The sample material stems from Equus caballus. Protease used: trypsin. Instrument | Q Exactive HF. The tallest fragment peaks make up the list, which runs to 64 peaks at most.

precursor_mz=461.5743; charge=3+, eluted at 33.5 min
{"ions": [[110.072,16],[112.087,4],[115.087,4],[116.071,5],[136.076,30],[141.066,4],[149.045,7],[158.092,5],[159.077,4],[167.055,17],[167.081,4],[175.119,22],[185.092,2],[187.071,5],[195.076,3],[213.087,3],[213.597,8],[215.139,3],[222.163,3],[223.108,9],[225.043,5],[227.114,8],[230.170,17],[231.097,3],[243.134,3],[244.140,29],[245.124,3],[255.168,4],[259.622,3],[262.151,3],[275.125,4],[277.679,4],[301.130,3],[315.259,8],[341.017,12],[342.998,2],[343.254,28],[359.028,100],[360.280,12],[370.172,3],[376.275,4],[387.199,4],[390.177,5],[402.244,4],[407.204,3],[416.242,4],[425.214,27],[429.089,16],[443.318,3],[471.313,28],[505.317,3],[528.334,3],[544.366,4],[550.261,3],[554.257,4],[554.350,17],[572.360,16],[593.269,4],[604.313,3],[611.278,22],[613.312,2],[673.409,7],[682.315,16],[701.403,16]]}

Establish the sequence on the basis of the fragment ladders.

Given a precursor m/z of 461.5743 and a charge of 3+, the neutral mass equals 1381.701 Da.

y series (read from the C-terminus; start 19.018, water plus a proton):
y1 175.119: +156.101 = R
y2 262.151: +87.032 = S
y3 425.214: +163.063 = Y
y4 554.257: +129.043 = E
y5 611.278: +57.021 = G
y6 682.315: +71.037 = A
The gap from the last y ion to the whole peptide (MH+) is 700.39, which corresponds to an open gap

b series, N-terminal residue first, counted from a proton (1.007):
b1 343.254: +342.247 = L/I with the terminal +229.16
b2 471.313: +128.059 = Q
b3 572.360: +101.047 = T
b4 701.403: +129.043 = E

We match the spectrum to (+229.16)-LQTEAGEYSR, calculated mass 1381.704 Da. The mass differences alone cannot distinguish L from I.

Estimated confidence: very high
Ions assigned:
* 112.09 = imm. R-NH3
* 136.08 = imm. Y
* 158.09 = y_1-NH3
* 159.08 = int. GE-CO
* 175.12 = y_1
* 187.07 = int. GE
* 213.09 = int. TE-H2O
* 230.17 = cleaved tag
* 231.10 = int. TE
* 244.14 = y_2-H2O
* 245.12 = y_2-NH3
* 262.15 = y_2
* 315.26 = a_1
* 343.25 = b_1
* 407.20 = y_3-H2O
* 425.21 = y_3
* 443.32 = a_2
* 471.31 = b_2
* 544.37 = a_3
* 554.26 = y_4
* 554.35 = b_3-H2O
* 572.36 = b_3
* 593.27 = y_5-H2O
* 611.28 = y_5
* 673.41 = a_4
* 682.32 = y_6
* 701.40 = b_4